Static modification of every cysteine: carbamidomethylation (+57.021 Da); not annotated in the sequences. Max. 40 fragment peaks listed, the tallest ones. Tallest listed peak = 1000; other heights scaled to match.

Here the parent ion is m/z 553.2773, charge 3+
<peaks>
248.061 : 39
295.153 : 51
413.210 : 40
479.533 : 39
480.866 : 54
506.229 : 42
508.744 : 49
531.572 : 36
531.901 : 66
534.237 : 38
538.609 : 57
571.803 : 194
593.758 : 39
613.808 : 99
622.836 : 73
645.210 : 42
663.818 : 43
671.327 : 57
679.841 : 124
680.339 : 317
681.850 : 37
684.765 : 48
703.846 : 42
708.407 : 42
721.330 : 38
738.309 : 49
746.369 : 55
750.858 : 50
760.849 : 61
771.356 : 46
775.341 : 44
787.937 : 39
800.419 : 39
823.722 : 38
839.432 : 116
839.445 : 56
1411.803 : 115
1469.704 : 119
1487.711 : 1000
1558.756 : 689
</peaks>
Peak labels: 295.153 y2-NH3, 571.803 y8++, 613.808 y9-NH3++, 671.327 y10-NH3++, 679.841 y10++, 839.432 y6, 1469.704 y11-H2O, 1487.711 y11, 1558.756 y12
Assignment: VAEDTFRPPWFHR (0.80)
Observed mass: 1656.810 Da

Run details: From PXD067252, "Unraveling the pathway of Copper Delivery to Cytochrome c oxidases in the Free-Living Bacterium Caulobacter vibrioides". The origin of the sample is Caulobacter vibrioides NA1000. Experimental condition: strain: NA1000; material: whole cells. Peptides were produced with trypsin as the protease. The data come from timsTOF Pro.